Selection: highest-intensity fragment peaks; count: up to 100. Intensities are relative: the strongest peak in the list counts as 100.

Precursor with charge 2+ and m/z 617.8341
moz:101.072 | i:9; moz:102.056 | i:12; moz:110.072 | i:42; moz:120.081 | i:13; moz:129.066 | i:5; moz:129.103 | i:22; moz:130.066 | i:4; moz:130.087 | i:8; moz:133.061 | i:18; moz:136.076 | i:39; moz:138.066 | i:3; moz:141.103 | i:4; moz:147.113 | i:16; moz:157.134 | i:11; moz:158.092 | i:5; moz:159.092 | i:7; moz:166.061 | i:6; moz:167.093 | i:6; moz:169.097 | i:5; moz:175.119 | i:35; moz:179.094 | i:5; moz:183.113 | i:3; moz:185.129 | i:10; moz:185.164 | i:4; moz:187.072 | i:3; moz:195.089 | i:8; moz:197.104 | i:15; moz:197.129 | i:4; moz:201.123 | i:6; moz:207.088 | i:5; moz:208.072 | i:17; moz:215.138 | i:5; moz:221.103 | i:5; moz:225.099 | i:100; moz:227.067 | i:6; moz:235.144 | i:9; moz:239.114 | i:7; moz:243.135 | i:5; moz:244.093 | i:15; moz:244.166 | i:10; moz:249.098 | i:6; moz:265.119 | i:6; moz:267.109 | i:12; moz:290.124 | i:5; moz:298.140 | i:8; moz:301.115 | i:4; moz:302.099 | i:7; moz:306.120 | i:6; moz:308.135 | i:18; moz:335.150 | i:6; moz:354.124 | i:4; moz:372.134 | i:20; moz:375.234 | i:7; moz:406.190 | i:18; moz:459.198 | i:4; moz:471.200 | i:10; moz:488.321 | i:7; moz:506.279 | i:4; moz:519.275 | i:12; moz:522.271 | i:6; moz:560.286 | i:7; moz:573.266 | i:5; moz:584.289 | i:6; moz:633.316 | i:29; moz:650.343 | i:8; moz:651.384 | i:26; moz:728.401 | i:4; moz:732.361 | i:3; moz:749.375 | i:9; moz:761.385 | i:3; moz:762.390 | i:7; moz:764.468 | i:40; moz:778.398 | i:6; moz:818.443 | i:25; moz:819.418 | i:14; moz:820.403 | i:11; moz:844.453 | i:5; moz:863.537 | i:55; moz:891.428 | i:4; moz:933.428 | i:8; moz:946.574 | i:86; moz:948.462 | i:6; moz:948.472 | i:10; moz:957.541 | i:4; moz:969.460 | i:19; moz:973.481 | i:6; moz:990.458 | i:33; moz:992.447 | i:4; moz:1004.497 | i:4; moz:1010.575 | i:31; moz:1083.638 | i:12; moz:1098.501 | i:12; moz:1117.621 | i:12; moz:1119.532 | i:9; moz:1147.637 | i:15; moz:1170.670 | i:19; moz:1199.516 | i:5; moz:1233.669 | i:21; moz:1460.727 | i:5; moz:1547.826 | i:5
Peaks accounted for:
110.072 immonium H
136.076 immonium Y
158.092 y1-NH3
175.119 y1
197.104 a2
207.088 b2-H2O
225.099 b2
308.135 b3-CH4SO
354.124 b3-H2O
372.134 b3
375.234 y3
471.200 b4
488.321 y4
584.289 b5
651.384 y5
764.468 y6
863.537 y7
946.574 y8-CH4SO
1010.575 y8
1083.638 y9-CH4SO
1147.637 y9
Sequences that fit:
* SHM(+15.99)VLYITVR, 99%
Mods: oxidation on M3
Calculated mass: 1233.6540 Da
Matched intensity: 45%
Cleavages seen: 8 of 9
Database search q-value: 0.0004
Species: Trypanosoma brucei
Residues whose order the peaks leave open: T8-V9

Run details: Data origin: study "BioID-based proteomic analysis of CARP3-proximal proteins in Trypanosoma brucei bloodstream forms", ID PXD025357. Sampled organism(s): Trypanosoma brucei. The study asks which proteins lie close to the flagellar tip protein CARP3, which is needed for social motility and tsetse fly salivary gland colonization in Trypanosoma brucei. The digestion used trypsin. Note that the instrument was Q Exactive. Peaks come from MaxQuant's processed lists, in which most multiply charged fragments are given as 1+.